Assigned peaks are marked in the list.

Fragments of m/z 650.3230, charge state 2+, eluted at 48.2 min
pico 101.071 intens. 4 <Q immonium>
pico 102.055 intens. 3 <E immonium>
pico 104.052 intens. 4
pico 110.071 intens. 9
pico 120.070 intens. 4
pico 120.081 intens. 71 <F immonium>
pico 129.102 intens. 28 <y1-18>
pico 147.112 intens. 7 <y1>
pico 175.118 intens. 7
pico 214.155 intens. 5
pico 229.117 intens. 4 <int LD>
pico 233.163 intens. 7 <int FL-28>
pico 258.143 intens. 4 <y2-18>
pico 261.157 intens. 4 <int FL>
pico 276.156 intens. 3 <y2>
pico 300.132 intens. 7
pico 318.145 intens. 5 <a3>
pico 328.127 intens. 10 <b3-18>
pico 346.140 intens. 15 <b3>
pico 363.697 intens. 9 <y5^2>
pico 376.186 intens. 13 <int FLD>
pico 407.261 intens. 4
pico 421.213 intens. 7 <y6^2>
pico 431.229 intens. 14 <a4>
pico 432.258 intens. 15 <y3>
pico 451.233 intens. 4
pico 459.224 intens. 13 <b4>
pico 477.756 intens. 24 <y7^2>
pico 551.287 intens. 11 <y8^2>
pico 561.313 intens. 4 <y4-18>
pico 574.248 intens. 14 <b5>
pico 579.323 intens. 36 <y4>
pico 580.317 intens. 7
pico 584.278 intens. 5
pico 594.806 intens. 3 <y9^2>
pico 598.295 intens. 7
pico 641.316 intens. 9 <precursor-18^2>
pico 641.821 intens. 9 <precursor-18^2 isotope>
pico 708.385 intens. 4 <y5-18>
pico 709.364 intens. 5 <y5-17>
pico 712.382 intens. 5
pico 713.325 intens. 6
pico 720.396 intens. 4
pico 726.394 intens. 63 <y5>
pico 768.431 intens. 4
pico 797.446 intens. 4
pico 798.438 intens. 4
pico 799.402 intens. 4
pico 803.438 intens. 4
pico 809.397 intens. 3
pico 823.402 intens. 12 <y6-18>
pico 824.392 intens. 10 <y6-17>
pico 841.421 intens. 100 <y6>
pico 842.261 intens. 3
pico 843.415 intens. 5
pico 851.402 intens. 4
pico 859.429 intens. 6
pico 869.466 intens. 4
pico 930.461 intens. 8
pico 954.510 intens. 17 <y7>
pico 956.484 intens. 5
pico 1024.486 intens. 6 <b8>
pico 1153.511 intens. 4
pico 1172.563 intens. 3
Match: (pyro)-QSFLDFFREK
Match probability: 0.99
Chemical formula: C62H86N14O17
Matched intensity: 80%
Cleavages seen: 9 of 9
From protein: Alanine--tRNA ligase (alaS, B2UKT4)
Observed mass: 1298.631 Da
Order not shown by the fragments: none

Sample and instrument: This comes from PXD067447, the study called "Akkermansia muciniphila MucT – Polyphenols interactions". The origin of the sample is Akkermansia muciniphila ATCC BAA-835. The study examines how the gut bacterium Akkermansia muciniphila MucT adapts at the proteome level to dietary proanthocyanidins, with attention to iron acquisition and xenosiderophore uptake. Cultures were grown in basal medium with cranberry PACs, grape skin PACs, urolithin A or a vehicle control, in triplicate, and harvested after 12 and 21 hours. Experimental condition: strain: MucT (ATCC BAA-835); material: cells; medium: basal medium; treatment: vehicle control; time: 12 h. Digestion enzyme: trypsin. How were the spectra acquired? On Orbitrap Exploris 480, using HCD.